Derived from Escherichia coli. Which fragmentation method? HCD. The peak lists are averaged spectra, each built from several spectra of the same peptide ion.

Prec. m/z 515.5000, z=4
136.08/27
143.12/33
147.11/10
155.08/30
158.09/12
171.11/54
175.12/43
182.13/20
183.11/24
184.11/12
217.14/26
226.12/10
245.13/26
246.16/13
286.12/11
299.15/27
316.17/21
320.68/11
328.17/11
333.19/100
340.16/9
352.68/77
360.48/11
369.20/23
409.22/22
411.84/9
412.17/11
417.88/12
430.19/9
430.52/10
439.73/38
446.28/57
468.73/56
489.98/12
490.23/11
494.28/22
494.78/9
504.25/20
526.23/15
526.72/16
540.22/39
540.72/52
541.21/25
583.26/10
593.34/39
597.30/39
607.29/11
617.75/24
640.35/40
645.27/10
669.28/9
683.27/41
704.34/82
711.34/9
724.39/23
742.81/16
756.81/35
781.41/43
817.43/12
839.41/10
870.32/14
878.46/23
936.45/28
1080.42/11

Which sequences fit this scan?
#1 QVC(+57.02)DC(+57.02)RKPHPGMFLSAR, probability 99%

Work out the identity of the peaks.
333.19 y3; 446.28 y4; 781.41 y7; 175.12 y1; 593.34 y5; 439.73 y8++; 878.46 y8; 724.39 y6; 316.17 y3-NH3; 246.16 y2; 158.09 y1-NH3; 286.12 int. PGM

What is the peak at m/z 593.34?
You are looking at y5 at m/z 593.34, which corresponds to the last 5 residues (FLSAR), charge 1+.